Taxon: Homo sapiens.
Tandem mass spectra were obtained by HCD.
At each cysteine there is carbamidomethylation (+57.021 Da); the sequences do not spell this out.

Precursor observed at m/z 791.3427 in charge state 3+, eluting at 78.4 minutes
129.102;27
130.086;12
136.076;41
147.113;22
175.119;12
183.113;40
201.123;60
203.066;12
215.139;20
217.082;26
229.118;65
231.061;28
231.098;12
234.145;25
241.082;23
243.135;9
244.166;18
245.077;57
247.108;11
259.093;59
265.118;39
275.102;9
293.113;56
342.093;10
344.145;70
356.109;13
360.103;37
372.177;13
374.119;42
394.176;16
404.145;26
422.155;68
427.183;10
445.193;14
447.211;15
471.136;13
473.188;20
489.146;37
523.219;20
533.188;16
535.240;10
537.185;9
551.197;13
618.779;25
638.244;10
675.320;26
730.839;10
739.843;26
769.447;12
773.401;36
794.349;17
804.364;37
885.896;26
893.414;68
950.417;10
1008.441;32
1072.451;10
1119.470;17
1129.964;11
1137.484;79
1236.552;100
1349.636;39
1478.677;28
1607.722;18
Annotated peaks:
* 147.113 = y1
* 234.145 = y2
* 394.176 = y3
* 523.219 = y4
* 638.244 = y5
* 794.349 = y6
* 893.414 = y7
* 447.211 = y7 2+
* 1008.441 = y8
* 1137.484 = y9
* 1236.552 = y10
* 618.779 = y10 2+
* 1349.636 = y11
* 675.320 = y11 2+
* 1478.677 = y12
* 739.843 = y12 2+
* 1607.722 = y13
* 804.364 = y13 2+
* 885.896 = y14 2+
* 950.417 = y15 2+
* 1072.451 = y17 2+
* 1129.964 = y18 2+
* 229.118 = b2
* 344.145 = b3
* 473.188 = b4
* 129.102 = y1-H2O
* 130.086 = y1-NH3
* 1119.470 = y9-H2O
* 730.839 = y12-H2O 2+
* 201.123 = a2
* 445.193 = a4
* 203.066 = int(DD-CO)
* 215.139 = int(EI-CO)
* 217.082 = int(DE-CO)
* 231.061 = int(DD)
* 231.098 = int(EE-CO)
* 241.082 = int(EE-H2O)
* 243.135 = int(EI)
* 245.077 = int(DE)
* 259.093 = int(EE)
* 265.118 = int(EY-CO)
* 275.102 = int(EY-H2O)
* 293.113 = int(EY)
* 342.093 = int(DDE-H2O)
* 356.109 = int(DEE-H2O)
* 360.103 = int(DDE)
* 372.177 = int(EEI)
* 374.119 = int(DEE)
* 404.145 = int(EEY-H2O)
* 422.155 = int(EEY)
* 489.146 = int(DDEE)
* 535.240 = int(YEEI)
* 537.185 = int(DEEY)
* 551.197 = int(EEYE)
* 136.076 = Y immonium
Candidate peptides: {"LDDEEYEEIVEDVRDECSK": "99%"}
PTMs: only the fixed ones
Formula: C97H150N24O43S
Calculated mass: 2371.0009 Da
Matched intensity: 91%
Organism: Homo sapiens
Measured neutral mass: 2371.006 Da
Residues whose order the peaks leave open: none